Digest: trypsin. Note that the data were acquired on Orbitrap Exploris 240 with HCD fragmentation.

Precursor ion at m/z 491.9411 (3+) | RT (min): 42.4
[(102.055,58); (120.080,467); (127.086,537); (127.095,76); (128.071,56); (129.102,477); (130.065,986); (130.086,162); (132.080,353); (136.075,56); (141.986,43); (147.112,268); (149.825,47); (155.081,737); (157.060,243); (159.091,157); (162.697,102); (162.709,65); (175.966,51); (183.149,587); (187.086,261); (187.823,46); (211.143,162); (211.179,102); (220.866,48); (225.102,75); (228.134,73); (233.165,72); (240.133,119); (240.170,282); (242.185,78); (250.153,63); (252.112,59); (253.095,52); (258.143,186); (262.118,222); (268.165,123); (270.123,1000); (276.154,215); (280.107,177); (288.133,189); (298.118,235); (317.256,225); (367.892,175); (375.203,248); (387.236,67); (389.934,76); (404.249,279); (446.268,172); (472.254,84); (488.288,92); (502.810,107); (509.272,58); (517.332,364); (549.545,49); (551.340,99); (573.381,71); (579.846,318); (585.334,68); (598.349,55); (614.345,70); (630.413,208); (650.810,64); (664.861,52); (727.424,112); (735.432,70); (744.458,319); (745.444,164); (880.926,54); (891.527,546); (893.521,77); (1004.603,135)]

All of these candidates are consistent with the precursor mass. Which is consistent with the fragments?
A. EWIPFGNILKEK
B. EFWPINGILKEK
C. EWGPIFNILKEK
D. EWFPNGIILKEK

C, namely EWGPIFNILKEK.

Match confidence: near certain
Explained peaks:
mz,ion
102.06,a1
120.08,immonium F
129.10,y1-H2O
130.09,y1-NH3
147.11,y1
159.09,immonium W
258.14,y2-H2O
268.17,GPI internal
276.15,y2
288.13,a2
298.12,b2-H2O
367.89,y9^3+
375.20,IFN internal
404.25,y3
446.27,y7^2+
472.25,PIFN internal
488.29,IFNI internal
502.81,y8^2+
517.33,y4
551.34,y9^2+
579.85,y10^2+
585.33,PIFNI internal
630.41,y5
744.46,y6
891.53,y7
1004.60,y8